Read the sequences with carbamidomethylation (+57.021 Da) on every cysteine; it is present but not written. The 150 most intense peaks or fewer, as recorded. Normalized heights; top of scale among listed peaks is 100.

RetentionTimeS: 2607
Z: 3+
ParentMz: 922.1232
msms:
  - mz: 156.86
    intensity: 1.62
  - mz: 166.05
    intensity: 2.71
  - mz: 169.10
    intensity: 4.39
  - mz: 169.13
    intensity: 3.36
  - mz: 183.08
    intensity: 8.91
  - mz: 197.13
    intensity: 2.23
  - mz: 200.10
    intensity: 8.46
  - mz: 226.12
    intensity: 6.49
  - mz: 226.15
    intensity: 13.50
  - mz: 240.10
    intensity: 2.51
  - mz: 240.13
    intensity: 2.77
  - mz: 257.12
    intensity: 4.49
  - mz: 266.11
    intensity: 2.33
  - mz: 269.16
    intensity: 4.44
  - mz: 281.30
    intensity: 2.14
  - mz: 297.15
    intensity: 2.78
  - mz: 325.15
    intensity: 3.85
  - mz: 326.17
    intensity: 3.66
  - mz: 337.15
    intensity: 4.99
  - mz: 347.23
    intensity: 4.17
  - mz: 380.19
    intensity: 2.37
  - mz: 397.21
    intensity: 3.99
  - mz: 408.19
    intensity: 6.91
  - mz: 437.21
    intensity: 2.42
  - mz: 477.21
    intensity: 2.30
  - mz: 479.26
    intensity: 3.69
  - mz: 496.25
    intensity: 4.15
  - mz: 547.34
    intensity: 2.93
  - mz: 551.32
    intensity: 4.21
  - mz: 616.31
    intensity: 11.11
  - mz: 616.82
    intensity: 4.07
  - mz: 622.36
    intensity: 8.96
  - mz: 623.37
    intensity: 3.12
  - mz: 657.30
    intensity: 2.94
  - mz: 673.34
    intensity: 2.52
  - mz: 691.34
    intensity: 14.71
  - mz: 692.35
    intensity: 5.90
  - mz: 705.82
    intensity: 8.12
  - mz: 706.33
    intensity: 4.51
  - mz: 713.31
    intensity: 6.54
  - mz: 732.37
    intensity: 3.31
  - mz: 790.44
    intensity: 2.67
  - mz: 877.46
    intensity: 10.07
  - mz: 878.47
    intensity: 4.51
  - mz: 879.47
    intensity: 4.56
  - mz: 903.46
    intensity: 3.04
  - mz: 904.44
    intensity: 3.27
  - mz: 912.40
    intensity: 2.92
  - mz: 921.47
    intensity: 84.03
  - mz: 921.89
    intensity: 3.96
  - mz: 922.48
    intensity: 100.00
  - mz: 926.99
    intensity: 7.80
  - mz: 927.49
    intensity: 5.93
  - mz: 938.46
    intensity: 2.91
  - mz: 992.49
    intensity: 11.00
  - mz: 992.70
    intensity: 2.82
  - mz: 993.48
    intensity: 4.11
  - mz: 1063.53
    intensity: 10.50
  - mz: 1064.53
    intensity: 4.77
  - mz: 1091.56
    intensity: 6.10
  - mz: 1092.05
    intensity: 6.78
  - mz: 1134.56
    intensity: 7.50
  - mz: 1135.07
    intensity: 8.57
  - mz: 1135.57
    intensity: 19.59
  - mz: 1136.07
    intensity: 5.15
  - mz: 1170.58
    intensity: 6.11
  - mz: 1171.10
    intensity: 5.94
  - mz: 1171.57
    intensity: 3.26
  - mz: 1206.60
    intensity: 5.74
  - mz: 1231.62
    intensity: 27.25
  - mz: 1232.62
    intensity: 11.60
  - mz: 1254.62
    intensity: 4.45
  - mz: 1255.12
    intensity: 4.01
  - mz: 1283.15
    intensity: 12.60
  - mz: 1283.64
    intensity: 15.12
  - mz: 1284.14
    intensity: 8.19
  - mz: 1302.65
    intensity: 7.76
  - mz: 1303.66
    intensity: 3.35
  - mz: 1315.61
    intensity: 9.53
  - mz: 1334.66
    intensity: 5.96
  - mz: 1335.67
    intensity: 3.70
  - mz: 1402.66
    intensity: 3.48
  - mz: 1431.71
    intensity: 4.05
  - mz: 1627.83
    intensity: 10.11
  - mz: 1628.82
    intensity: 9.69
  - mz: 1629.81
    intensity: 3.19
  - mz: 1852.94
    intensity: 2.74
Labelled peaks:
347.23 → y3
547.34 → y5
790.44 → y7
877.46 → y8
992.49 → y9
1063.53 → y10
1134.56 → y11
1231.62 → y12
616.31 → y12^2+
1302.65 → y13
1431.71 → y14
1627.83 → y16
1852.94 → y18
926.99 → y18^2+
1091.56 → y21^2+
1170.58 → y23^2+
1254.62 → y25^2+
1283.15 → y26^2+
200.10 → b2
257.12 → b3
496.25 → b6
912.40 → b10
183.08 → b2-17
240.10 → b3-17
337.15 → b4-17
408.19 → b5-17
169.10 → internal-PA
169.13 → internal-PV-28
197.13 → internal-PV
226.12 → internal-GPA
226.15 → internal-PK
240.13 → internal-PAA
297.15 → internal-GPAA
326.17 → internal-PVE
551.32 → internal-PKPVE
622.36 → internal-PKPVEA
616.82 → y12^2+ isotope
878.47 → y8 isotope
879.47 → y8 2nd isotope
927.49 → y18^2+ isotope
993.48 → y9 isotope
1064.53 → y10 isotope
1232.62 → y12 isotope
1255.12 → y25^2+ isotope
Suggested sequence: AQGPAASAEEPKPVEAPAAN(+0.98)SDQTVTVK, probability 0.99
Modified residues: deamidation on N20; Monoisotopic mass: 2763.3563 Da; Precursor mass error: -3.1 ppm; Cleavages seen: 17 of 27; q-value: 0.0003; Stretches of unproven order: A1-Q2, P4-A5, A8-E10, P11-K12, P13-V14, D22-Q23, T24-V25, T26-K28

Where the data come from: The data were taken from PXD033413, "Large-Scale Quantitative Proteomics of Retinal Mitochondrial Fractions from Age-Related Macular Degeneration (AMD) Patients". Sample organism: Homo sapiens. Label-free quantitative proteomics of organelle (mitochondria)-enriched fractions of retinal pigment epithelium from human donor eyes, comparing donors without AMD (Minnesota Grading System stage 1) with donors with early AMD (stage 2). The aim is to find dysregulation of the RPE mitochondrial proteome during the transition from healthy aging to early AMD. Digest: trypsin. The mass spectrometer was Orbitrap Fusion Lumos.